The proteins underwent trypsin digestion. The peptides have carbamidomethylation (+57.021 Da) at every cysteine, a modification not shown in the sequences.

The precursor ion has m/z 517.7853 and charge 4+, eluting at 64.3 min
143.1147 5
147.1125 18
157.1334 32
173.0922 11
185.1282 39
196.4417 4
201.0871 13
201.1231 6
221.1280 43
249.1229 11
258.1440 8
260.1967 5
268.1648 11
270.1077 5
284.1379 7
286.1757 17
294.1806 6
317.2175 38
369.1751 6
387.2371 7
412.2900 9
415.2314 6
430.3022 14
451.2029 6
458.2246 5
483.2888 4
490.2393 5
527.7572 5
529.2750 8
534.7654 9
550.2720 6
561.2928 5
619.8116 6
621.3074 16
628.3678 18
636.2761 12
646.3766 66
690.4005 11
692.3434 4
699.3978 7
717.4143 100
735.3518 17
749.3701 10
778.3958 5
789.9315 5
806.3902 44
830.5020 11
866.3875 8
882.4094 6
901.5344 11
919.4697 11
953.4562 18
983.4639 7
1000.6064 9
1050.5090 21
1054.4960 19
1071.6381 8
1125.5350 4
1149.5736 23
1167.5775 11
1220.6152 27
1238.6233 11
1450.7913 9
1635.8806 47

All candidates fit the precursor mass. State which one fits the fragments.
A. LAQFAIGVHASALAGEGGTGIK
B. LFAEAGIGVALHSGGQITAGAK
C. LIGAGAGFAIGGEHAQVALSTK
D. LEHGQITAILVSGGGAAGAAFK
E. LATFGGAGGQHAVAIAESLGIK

Answer E: LATFGGAGGQHAVAIAESLGIK.

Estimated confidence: 0.99
Labelled peaks: {"717.4143": "y7", "646.3766": "y6", "1635.8806": "y18", "221.1280": "int TF-28", "185.1282": "b2", "317.2175": "y3", "157.1334": "a2", "1220.6152": "b14-18", "1149.5736": "b13-18", "1050.5090": "b12-18", "147.1125": "y1", "628.3678": "y6-18", "286.1757": "b3", "430.3022": "y4", "201.0871": "int AE", "830.5020": "y8", "1238.6233": "b14", "173.0922": "int AT", "901.5344": "y9", "268.1648": "b3-18", "249.1229": "int TF", "412.2900": "y4-18", "1000.6064": "y10", "1450.7913": "y15", "534.7654": "b12^2", "1071.6381": "y11", "529.2750": "b6-18", "258.1440": "int SLG", "699.3978": "y7-18", "201.1231": "int SL", "619.8116": "b14^2", "415.2314": "b4-18", "260.1967": "y2", "490.2393": "b11-18^2", "789.9315": "y17^2"}